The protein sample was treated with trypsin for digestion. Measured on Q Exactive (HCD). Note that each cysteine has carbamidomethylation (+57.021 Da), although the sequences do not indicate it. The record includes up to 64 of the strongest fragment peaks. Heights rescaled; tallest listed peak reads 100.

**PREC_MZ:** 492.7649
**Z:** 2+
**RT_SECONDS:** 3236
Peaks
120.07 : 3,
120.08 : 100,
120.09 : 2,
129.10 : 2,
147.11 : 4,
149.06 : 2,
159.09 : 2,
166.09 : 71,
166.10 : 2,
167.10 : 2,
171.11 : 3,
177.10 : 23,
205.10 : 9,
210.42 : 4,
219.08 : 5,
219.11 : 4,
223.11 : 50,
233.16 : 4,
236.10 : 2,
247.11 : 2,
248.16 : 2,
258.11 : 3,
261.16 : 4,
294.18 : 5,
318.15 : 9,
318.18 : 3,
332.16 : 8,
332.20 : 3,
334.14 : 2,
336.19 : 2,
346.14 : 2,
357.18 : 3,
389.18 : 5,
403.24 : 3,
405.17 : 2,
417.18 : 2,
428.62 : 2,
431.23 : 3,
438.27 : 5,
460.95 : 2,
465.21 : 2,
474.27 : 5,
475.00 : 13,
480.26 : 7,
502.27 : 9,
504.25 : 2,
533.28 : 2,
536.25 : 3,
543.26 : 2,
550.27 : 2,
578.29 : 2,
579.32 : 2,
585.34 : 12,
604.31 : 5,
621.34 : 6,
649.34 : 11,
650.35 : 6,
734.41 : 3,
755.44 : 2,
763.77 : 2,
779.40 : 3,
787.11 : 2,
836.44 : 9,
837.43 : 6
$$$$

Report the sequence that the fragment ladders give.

The precursor at m/z 492.7649, charge 2+, has a neutral mass of 983.515 Da.

y series, C-terminal residue first, counted from water plus a proton (19.018):
y1 166.09: +147.07 = F
y2 223.11: +57.02 = G
y3 336.19: +113.08 = L/I
Last y -> MH+ (whole peptide): 648.33 = residues not identified by this step

b ladder from the N-terminus, baseline proton = 1.007:
b? 332.16: +331.15 = residues not identified by this step
b? 431.23: +99.07 = V
b? 502.27: +71.04 = A
b? 649.34: +147.07 = F
End of the b ladder to MH+ - H2O: 317.17 = residues not identified by this step

Together the steps give [331.15]VAFLGF, with each open stretch written as its mass. L stands for leucine or isoleucine, which have the same mass.

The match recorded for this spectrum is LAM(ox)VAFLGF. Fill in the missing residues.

LAM(ox) accounts for the 331.15 gap (calc. 331.157).
The peptide's calculated mass is 983.515 Da.

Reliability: 99%
Marked peaks:
ion	m/z
imm F	120.08
y(1)	166.09
internal-VA	171.11
y(2)-H2O	205.10
internal-AM(ox)	219.08
internal-AF	219.11
y(2)	223.11
internal-FL-CO	233.16
internal-M(ox)V	247.11
internal-FL	261.16
internal-AM(ox)V	318.15
y(3)-H2O	318.18
b(3)	332.16
y(3)	336.19
internal-AM(ox)VA	389.18
a(4)	403.24
b(4)	431.23
b(5)-CH4SO	438.27
internal-M(ox)VAF	465.21
a(5)	474.27
b(5)	502.27
b(6)-CH4SO	585.34
a(6)	621.34
b(6)	649.34